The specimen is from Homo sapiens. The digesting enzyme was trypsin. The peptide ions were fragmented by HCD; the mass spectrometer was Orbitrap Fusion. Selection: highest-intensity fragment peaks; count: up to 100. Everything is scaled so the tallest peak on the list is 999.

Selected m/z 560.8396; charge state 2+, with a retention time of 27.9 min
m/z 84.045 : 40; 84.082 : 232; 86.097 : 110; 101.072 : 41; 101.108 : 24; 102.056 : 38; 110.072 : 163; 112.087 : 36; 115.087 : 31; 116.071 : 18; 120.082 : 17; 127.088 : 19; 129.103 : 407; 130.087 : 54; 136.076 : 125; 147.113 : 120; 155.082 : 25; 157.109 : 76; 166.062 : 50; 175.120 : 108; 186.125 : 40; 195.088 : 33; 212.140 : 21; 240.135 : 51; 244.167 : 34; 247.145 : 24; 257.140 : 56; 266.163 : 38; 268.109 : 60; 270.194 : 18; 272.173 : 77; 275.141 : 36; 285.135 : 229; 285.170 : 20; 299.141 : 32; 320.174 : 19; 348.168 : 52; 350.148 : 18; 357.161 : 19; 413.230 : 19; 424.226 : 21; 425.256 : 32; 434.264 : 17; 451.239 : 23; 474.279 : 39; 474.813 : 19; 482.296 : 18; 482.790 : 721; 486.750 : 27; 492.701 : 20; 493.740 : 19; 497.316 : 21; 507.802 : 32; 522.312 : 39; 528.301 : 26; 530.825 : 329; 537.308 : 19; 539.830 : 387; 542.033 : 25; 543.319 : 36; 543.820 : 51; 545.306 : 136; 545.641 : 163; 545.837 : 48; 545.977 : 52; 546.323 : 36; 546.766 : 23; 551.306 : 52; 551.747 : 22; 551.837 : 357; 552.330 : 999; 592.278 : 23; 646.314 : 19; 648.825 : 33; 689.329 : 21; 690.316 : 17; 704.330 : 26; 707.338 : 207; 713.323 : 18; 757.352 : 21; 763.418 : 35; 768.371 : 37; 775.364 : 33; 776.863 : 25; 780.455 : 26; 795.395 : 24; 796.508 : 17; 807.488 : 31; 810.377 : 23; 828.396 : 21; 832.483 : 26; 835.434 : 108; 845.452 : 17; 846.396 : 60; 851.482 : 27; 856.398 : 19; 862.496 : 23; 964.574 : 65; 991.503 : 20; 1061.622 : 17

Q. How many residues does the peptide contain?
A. Number of residues: 10.

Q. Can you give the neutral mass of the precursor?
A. 1119.665 Da, found by subtracting 1.00728 from the m/z and multiplying the difference by 2.

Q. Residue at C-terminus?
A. R (arginine).

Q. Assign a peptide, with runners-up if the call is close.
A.
1) RLAPSPARPR - 95%

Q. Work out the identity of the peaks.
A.
m/z 86.097: L/I immonium
m/z 112.087: R-17 immonium
m/z 157.109: y1-18
m/z 175.120: y1
m/z 270.194: b2
m/z 272.173: y2
m/z 425.256: b8^2
m/z 474.279: y9-17^2
m/z 482.790: y9^2
m/z 551.837: parent-18^2
m/z 552.330: parent-17^2
m/z 763.418: y7-17
m/z 780.455: y7
m/z 832.483: b8-17
m/z 851.482: y8
m/z 964.574: y9

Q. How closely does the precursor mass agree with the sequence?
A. Calc. m/z 560.8385, error +1.9 ppm.

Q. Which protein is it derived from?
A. Insulin receptor substrate 4 (IRS4, O14654), residues 435 to 444.

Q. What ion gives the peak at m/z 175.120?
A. mz=175.120; ion=y1; description=the last residue (R), charge 1+